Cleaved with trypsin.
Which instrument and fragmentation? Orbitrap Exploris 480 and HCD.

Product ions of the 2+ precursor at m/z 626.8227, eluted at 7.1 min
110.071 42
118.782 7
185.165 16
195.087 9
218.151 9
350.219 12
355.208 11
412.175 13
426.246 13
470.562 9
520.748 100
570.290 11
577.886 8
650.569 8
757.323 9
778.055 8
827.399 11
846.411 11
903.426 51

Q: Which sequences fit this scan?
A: IVHGGYAEAHAK (secure)

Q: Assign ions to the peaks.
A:
  218.151 y2 +AK
  355.208 y3 +H
  426.246 y4 +A
  846.411 y8
  903.426 y9 +G
  520.748 y10²⁺ +H
  570.290 y11²⁺ +V
  350.219 b3 +IVH
  827.399 b8
  185.165 a2
  195.087 internal HG
  110.071 imm. H

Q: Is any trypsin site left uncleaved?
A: No missed cleavages.

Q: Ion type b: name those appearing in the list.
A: b3 and b8.

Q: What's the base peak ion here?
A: Assignment for m/z 520.748: y10²⁺, i.e. the last 10 residues (HGGYAEAHAK), charge 2+.

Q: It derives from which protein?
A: FAD/NAD(P)-binding oxidoreductase (CPZ25_014625, A0A4P9CA88), residues 47 to 58.